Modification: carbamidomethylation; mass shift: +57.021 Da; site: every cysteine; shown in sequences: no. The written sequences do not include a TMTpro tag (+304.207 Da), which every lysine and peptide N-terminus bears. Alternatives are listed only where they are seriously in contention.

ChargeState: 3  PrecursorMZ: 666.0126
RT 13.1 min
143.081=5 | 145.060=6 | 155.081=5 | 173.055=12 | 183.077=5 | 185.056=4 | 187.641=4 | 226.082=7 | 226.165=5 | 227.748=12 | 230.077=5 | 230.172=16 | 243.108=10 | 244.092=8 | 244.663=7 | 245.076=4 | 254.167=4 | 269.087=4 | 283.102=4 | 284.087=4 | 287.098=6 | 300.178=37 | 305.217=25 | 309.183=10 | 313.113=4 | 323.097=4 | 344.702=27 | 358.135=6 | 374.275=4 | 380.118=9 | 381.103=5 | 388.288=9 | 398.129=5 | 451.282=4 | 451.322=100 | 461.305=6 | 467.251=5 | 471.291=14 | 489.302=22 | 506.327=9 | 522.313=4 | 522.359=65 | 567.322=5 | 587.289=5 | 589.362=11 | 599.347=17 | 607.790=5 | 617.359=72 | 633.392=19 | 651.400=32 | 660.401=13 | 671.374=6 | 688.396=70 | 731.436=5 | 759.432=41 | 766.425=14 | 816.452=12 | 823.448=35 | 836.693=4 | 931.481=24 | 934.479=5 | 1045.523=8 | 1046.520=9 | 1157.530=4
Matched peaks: [(451.322, "y(1) +K"), (226.165, "y(1)++"), (522.359, "y(2) +A"), (651.400, "y(3) +E"), (766.425, "y(4) +D"), (823.448, "y(5) +G"), (489.302, "b(2) +PS"), (617.359, "b(3) +Q"), (688.396, "b(4) +A"), (759.432, "b(5) +A"), (816.452, "b(6) +G"), (931.481, "b(7) +D"), (1045.523, "b(8) +N"), (633.392, "y(3)-H2O"), (934.479, "y(6)-NH3"), (467.251, "y(6)-H2O++"), (471.291, "b(2)-H2O"), (599.347, "b(3)-H2O"), (671.374, "b(4)-NH3"), (374.275, "a(1)"), (461.305, "a(2)"), (589.362, "a(3)"), (660.401, "a(4)"), (731.436, "a(5)"), (143.081, "int. AA"), (145.060, "int. GD-CO"), (173.055, "int. GD"), (230.077, "int. DN"), (243.108, "int. NQ"), (244.092, "int. AGD"), (245.076, "int. DE"), (287.098, "int. GDN"), (358.135, "int. DNQ"), (305.217, "whole tag"), (1046.520, "b(8) isotope")]
Top hit: PSQAAGDNQGDEAK (very high, 99%)
PTMs: only the fixed ones
Calculated monoisotopic mass: 1995.0154 Da
Precursor mass error: +0.3 ppm
Bonds covered: 12 of 13
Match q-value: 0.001
Protein match: Thyroid hormone receptor-associated protein 3 (THRAP3, Q9Y2W1)
Location: 189-202
Taxon: Homo sapiens
Order not shown by the fragments: P1-S2

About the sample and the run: The biological source of the sample is Homo sapiens. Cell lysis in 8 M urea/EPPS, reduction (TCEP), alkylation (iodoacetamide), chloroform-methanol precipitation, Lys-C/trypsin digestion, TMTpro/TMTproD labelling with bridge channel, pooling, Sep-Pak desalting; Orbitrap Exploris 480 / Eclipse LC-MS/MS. Sample conditions: material: cells. Enzymatic digestion was performed using trypsin. Which fragmentation method? HCD.